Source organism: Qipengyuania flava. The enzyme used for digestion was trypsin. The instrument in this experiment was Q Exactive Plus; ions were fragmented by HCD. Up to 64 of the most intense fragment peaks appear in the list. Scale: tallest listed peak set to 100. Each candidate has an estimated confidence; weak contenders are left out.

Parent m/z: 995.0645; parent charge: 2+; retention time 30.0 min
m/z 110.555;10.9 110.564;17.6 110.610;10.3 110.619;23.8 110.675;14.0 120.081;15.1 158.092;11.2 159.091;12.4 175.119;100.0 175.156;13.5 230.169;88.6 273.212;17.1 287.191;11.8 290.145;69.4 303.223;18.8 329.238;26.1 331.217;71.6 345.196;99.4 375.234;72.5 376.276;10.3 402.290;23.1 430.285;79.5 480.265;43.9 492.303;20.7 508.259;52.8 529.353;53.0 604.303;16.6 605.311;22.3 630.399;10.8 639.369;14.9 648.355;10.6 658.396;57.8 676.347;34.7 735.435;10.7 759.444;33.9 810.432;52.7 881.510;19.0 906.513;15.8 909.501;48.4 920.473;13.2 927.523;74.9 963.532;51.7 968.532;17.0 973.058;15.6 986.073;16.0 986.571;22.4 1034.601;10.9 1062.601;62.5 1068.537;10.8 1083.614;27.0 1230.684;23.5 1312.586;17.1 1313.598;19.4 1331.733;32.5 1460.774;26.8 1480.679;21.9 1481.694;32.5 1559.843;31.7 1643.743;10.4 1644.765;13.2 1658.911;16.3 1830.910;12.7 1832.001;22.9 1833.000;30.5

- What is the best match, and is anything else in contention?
  (+229.16)-TVVETFGVPLLGGDTVR (99%)

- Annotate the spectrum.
  imm F	120.081
y(1)-NH3	158.092
y(1)	175.119
tag ion	230.169
a(1)	303.223
b(1)	331.217
y(3)	375.234
a(2)	402.290
b(2)	430.285
b(3)	529.353
y(6)	604.303
a(4)	630.399
b(4)	658.396
b(5)	759.444
b(6)	906.513
y(9)	927.523
b(7)	963.532
a(8)	1034.601
b(8)	1062.601
y(11)	1083.614
y(12)	1230.684
y(13)	1331.733
y(14)	1460.774
y(15)	1559.843
y(16)	1658.911
Likely also present: (+229.16)-DYPAPFFWASTADDR [z=2] - y(2) 290.145, b(2) 508.259, b(3) 605.311, b(4) 676.347, b(6) 920.473, y(11) 1312.586, y(13) 1480.679, y(14) 1643.743